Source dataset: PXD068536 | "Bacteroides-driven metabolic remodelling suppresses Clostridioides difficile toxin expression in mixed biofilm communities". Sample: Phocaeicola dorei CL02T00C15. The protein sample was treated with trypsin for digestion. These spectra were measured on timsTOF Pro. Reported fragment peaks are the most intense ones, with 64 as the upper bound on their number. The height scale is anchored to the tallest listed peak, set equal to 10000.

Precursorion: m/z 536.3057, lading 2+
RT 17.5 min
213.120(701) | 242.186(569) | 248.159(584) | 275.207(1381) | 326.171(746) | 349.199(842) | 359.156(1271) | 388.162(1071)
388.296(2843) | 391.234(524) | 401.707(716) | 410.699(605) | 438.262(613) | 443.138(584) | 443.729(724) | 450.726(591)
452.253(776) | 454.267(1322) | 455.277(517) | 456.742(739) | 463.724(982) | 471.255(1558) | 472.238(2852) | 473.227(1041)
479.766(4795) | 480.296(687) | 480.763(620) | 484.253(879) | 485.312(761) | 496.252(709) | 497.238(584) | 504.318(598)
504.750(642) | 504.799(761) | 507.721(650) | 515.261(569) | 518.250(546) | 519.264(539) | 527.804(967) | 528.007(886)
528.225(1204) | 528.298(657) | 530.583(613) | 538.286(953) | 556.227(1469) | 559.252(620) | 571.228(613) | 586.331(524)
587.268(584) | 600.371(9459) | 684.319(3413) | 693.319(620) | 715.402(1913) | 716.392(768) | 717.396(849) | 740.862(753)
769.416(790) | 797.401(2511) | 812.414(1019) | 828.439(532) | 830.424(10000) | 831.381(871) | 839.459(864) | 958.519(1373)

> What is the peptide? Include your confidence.
LKDDPDLKK
Match probability: 0.99

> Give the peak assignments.
275.21 y2 | 388.30 y3 | 600.37 y5 | 715.40 y6 | 830.42 y7 | 958.52 y8 | 479.77 y8²⁺ | 242.19 b2 | 472.24 b4 | 684.32 b6 | 797.40 b7 | 485.31 y4-H2O | 349.20 y6-H2O²⁺ | 812.41 y7-H2O | 471.26 y8-NH3²⁺ | 326.17 internal PDL | 359.16 internal KDD | 443.14 internal DDPD | 454.27 internal PDLK

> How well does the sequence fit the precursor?
The calculated m/z comes out at 536.3059, for an error of -0.3 ppm.

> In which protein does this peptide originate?
PDZ domain-containing protein (FSA04_19085, A0A5C6KLB8), residues 537 to 545 (shared; other genes: 3).

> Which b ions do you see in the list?
b2, b4, b6 and b7.